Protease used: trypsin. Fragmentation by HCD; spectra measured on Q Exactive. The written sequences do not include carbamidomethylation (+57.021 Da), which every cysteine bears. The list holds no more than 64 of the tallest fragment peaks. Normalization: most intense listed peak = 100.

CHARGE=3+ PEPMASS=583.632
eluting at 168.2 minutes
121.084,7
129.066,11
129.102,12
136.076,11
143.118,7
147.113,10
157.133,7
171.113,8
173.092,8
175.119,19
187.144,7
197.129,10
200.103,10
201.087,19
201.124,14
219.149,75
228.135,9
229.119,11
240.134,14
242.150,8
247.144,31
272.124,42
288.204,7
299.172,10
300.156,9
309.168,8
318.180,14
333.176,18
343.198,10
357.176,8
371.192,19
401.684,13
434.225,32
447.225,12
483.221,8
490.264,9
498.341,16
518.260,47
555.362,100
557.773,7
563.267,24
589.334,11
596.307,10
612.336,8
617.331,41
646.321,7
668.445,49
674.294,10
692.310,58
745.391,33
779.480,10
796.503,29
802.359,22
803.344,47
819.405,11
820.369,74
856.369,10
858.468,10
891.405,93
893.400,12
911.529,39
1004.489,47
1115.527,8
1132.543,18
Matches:
1. FVAEAVQLAQEETGEK (99%)
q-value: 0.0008; Observed mass: 1747.874 Da; Cleavage: one end was not made by the enzyme; Order not fixed by the main ion series: F1-V2, G14-E15
Matched peaks: y1-H2O+ = 129.102, int(VA-CO) = 143.118, y1+ = 147.113, int(VA) = 171.113, int(AE-CO) = 173.092, int(AQ) = 200.103, int(AE) = 201.087, a2+ = 219.149, int(VQ) = 228.135, int(QL) = 242.150, b2+ = 247.144, int(AEA) = 272.124, int(AVQ) = 299.172, int(VAE) = 300.156, b3+ = 318.180, y3+ = 333.176, int(VAEA) = 371.192, y7-H2O++ = 401.684, y4+ = 434.225, b4+ = 447.225, a5+ = 490.264, b5+ = 518.260, y10-H2O++ = 557.773, y5+ = 563.267, a6+ = 589.334, b6+ = 617.331, y6-H2O+ = 674.294, y6+ = 692.310, b7+ = 745.391, y7-H2O+ = 802.359, y7-NH3+ = 803.344, y7+ = 820.369, b8+ = 858.468, y8+ = 891.405, y9+ = 1004.489, y10-NH3+ = 1115.527, y10+ = 1132.543